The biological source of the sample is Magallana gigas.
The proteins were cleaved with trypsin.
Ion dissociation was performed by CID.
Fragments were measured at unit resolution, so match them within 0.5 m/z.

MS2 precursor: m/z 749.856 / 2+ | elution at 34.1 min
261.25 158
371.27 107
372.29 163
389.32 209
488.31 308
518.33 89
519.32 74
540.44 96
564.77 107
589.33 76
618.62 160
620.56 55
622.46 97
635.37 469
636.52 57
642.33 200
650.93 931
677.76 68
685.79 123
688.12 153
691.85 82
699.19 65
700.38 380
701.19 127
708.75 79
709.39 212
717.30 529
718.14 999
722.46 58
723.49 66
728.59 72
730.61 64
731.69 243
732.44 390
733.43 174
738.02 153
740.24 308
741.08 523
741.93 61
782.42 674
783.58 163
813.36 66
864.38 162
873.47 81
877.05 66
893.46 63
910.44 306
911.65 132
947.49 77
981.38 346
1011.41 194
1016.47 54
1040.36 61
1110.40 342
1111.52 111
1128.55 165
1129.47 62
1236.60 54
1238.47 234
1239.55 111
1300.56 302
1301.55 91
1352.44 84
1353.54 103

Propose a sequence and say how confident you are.
VVGDM[+15.9949]AQFM[+15.9949]VQNK (99%)

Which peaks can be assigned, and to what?
- 261.25: y2
- 371.27: b4
- 389.32: y3
- 488.31: y4
- 518.33: b5
- 564.77: y9 2+
- 589.33: b6
- 622.46: y10 2+
- 635.37: y5
- 636.52: y5 iso1
- 650.93: y11 2+
- 699.19: b7-H2O
- 700.38: y12 2+
- 717.30: b7
- 741.08: precursor-H2O 2+
- 782.42: y6
- 783.58: y6 iso1
- 864.38: b8
- 893.46: y7-NH3
- 910.44: y7
- 981.38: y8
- 1011.41: b9
- 1110.40: b10
- 1128.55: y9
- 1129.47: y9 iso1
- 1238.47: b11
- 1239.55: b11 iso1
- 1300.56: y11
- 1301.55: y11 iso1

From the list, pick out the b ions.
b4, b5, b6, b7, b8, b9, b10 and b11.